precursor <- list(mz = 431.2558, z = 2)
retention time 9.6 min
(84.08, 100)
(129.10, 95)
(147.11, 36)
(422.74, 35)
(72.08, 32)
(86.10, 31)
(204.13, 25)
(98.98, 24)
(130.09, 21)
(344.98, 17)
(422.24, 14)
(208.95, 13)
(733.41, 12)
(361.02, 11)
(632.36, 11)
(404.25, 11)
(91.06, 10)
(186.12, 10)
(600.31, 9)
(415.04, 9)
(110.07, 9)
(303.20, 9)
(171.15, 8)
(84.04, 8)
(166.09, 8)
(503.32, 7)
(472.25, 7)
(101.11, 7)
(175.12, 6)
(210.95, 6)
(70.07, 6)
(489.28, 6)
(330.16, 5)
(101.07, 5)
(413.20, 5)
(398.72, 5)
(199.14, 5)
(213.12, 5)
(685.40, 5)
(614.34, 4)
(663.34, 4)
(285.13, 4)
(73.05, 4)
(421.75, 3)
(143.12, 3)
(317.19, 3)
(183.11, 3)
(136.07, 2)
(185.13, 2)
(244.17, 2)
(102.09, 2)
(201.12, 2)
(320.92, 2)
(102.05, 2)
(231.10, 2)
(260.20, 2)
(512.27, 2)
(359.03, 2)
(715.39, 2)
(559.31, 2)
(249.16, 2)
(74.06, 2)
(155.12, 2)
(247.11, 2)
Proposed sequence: KTEVTVGK
Chance of being right: 99%
Competing matches: none close
Formula: C37H68N10O13
Theoretical neutral mass: 860.4967 Da
Error: +0.4 ppm
Explained intensity: 61%
Bonds covered: 7 of 7
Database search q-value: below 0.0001
Precursor neutral mass: 860.497 Da
Order not shown by the fragments: none
Fragment annotation:
y(1) 147.11
y(2) 204.13
y(3) 303.20
y(4) 404.25
y(5) 503.32
y(6) 632.36
y(7) 733.41
b(5) 559.31
b(7) 715.39
y(1)-H2O 129.10
y(1)-NH3 130.09
y(2)-H2O 186.12
b(2)-NH3 213.12
a(1) 101.11
prec-NH3^2 422.74
internal-TEV 330.16
immonium V 72.08
immonium T 74.06
immonium E-H2O 84.04
immonium K-NH3 84.08
immonium E 102.05

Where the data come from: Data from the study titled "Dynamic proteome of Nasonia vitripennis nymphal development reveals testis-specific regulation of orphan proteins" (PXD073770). The analysed material came from Nasonia vitripennis. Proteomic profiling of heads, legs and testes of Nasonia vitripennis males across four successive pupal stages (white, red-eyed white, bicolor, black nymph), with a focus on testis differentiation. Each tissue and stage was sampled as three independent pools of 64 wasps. The peptides come from proteins digested with trypsin. Recorded on Q Exactive HF.